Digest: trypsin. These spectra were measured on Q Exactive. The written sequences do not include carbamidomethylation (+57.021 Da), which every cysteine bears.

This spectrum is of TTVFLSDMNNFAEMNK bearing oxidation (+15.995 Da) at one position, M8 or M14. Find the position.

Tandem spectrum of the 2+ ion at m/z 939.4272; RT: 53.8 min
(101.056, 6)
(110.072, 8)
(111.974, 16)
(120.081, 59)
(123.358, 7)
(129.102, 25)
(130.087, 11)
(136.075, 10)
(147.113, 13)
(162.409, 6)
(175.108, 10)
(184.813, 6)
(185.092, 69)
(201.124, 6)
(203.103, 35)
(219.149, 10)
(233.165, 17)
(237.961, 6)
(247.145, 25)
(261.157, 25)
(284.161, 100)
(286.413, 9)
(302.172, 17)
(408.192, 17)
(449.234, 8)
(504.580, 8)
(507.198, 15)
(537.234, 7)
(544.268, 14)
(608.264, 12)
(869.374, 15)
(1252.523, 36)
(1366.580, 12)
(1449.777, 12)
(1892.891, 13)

M14, not M8, is consistent with y3 at 408.192, y5 at 608.264 and y7 at 869.374. The site is M14, that is, TTVFLSDMNNFAEM(+15.99)NK.

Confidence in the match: 99%
Identified fragments: y1 147.113; y2 261.157; y3 408.192; y4 537.234; y5 608.264; y7 869.374; b2 203.103; b3 302.172; b4 449.234; y1-18 129.102; y1-17 130.087; y11-64 1252.523; b2-18 185.092; b3-18 284.161; a2 175.108; int(TV) 201.124; int(VF-28) 219.149; int(VF) 247.145; imm. F 120.081